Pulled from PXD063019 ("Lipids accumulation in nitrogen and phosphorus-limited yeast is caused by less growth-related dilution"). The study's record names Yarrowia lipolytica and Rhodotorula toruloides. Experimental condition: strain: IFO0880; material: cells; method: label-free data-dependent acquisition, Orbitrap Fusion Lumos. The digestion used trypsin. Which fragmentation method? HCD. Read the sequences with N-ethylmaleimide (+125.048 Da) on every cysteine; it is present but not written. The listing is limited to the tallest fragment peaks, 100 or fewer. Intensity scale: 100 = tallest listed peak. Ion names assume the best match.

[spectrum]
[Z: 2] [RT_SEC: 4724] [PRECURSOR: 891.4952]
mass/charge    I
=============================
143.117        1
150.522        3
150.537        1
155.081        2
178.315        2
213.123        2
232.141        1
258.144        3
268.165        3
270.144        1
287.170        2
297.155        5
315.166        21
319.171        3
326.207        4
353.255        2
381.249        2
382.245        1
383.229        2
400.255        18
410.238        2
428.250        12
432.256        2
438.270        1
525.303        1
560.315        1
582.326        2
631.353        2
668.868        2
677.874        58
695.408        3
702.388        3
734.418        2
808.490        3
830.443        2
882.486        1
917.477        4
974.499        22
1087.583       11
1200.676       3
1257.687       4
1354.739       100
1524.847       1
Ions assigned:
mz,ion
232.141,y2 +GR
319.171,y3 +S
432.256,y4 +L
560.315,y5 +Q
631.353,y6 +A
702.388,y7 +A
830.443,y8 +Q
917.477,y9 +S
974.499,y10 +G
1087.583,y11 +I
1200.676,y12 +L
1257.687,y13 +G
1354.739,y14 +P
677.874,y14^2
734.418,y15^2 +I
1524.847,y16 +G
258.144,b3 +SGI
315.166,b4 +G
428.250,b5 +I
525.303,b6 +P
582.326,b7 +G
695.408,b8 +L
808.490,b9 +I
668.868,y14-18^2
297.155,b4-18
410.238,b5-18
287.170,a4
400.255,a5
882.486,precursor-18^2
155.081,internal PG
268.165,internal GIP
381.249,internal IGIP
438.270,internal PGLIG
First choice: SGIGIPGLIGSQAAQLSGR
ID confidence: 99%
Molecular formula: C76H132N24O25 | Explained intensity: 94% | Measured neutral mass: 1780.976 Da | Order not shown by the fragments: S1-I3, G18-R19